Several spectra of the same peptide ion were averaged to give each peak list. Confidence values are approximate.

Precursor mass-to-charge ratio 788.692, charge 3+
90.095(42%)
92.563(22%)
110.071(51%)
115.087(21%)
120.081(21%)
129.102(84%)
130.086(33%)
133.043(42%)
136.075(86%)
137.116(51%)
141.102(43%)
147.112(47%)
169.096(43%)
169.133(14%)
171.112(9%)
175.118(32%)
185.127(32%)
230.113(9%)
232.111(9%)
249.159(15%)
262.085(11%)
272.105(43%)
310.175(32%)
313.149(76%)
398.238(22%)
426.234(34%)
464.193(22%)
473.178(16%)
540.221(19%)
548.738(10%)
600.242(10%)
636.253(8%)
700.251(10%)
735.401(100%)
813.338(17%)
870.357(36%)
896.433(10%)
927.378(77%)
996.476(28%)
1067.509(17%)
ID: LC(+57.02)EHC(+57.02)LNPACVATC(+57.02)PSGAIYK
Confidence: very likely
Elemental formula: C99H158N28O31S4 | Calculated mass: 2363.0531 Da | Protein: Respiratory nitrate reductase 1 beta chain (narH, P11349) | Residues: 183-203 | Species: Escherichia coli | Order not shown by the fragments: L1-H4, P8-V11, T13-C14, P15-I19
Fragment annotation: 147.112 = y1 | 310.175 = y2 | 735.401 = y7 | 996.476 = y9 | 1067.509 = y10 | 540.221 = b4 | 700.251 = b5 | 813.338 = b6 | 927.378 = b7 | 464.193 = b7²⁺ | 129.102 = y1-H2O | 130.086 = y1-NH3 | 141.102 = int(PA-CO) | 169.096 = int(PA) | 171.112 = int(VA) | 185.127 = int(AI) | 262.085 = int(TC(+57.02)) | 272.105 = int(PAC) | 313.149 = int(PSGA) | 426.234 = int(PSGAI) | 110.071 = imm. H | 133.043 = imm. C(cam) | 136.075 = imm. Y

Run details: Sample origin: Escherichia coli. Fragmentation method: HCD.